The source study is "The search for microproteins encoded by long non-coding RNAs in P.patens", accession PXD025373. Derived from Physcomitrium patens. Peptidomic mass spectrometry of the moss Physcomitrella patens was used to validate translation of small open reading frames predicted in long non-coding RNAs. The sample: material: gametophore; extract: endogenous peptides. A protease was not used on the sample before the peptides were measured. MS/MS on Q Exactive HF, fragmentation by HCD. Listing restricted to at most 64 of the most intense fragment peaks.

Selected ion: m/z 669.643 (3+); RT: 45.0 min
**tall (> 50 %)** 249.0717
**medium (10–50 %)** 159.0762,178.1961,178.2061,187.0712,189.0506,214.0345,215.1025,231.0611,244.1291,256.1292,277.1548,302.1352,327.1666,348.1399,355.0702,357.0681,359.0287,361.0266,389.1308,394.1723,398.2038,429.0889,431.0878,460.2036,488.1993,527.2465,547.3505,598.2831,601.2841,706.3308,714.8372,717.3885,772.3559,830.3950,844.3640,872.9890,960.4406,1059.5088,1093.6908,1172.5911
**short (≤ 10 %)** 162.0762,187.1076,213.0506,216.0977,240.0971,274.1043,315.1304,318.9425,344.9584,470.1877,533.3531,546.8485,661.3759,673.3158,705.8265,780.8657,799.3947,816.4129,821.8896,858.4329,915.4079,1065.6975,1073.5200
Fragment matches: [(249.0717, "y(2)"), (348.1399, "y(3)"), (187.0712, "b(2)"), (274.1043, "b(3)"), (389.1308, "b(4)"), (488.1993, "b(5)"), (601.2841, "b(6)"), (844.3640, "b(8)"), (915.4079, "b(9)"), (673.3158, "b(13)(2+)"), (780.8657, "b(15)(2+)"), (830.3950, "b(16)(2+)"), (231.0611, "y(2)-H2O"), (470.1877, "b(5)-H2O"), (714.8372, "b(14)-H2O(2+)"), (772.3559, "b(15)-NH3(2+)"), (821.8896, "b(16)-NH3(2+)"), (159.0762, "a(2)"), (460.2036, "a(5)"), (302.1352, "int. SDV"), (315.1304, "int. NEA")]
Ranking:
1. DASDVINEAKSNTTNVVDD - firm
Elemental formula: C80H131N23O37
Share of listed intensity explained: 39%
Backbone bonds with an ion: 11 of 18
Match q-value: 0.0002
Protein match: Uncharacterized protein (LOC112272658, A0A2K1IX92)
Organism: Physcomitrium patens